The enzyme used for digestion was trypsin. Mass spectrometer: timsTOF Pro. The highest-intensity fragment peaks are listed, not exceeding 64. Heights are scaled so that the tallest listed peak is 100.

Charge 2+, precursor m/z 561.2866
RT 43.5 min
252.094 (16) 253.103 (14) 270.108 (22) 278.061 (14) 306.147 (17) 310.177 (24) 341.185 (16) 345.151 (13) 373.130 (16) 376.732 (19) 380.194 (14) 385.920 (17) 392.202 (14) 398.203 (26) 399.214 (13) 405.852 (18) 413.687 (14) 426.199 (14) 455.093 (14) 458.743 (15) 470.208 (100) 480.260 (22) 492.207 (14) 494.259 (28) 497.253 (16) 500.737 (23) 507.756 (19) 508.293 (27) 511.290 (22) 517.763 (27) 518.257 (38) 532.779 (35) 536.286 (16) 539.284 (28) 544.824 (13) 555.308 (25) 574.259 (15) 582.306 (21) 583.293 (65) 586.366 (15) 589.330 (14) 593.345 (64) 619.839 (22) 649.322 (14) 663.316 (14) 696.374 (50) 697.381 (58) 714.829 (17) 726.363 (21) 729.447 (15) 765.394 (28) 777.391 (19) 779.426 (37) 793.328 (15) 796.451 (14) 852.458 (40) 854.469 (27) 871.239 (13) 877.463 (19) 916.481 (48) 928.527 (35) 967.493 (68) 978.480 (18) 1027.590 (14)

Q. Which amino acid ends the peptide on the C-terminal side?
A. K = lysine.

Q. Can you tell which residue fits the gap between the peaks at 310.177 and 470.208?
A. The distance between the peaks is 160.031, which fits the residue mass of cysteine (C) with carbamidomethylation, 160.031.

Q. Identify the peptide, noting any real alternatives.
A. GPDGVLLC(cam)YK, 0.99

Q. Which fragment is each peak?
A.
470.208 → y3
967.493 → y8
583.293 → y4
696.374 → y5
532.779 → y9²⁺
539.284 → b6
398.203 → a5
310.177 → y2
270.108 → b3
511.290 → a6
426.199 → b5

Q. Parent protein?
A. Nocturnin (XAT740_LOCUS39313, A0A815SQH7, Adineta ricciae), residues 131 to 140; it is shared, with other genes numbering 12.

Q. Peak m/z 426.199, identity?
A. The peak at m/z 426.199 is b5: the first 5 residues (GPDGV), charge 1+.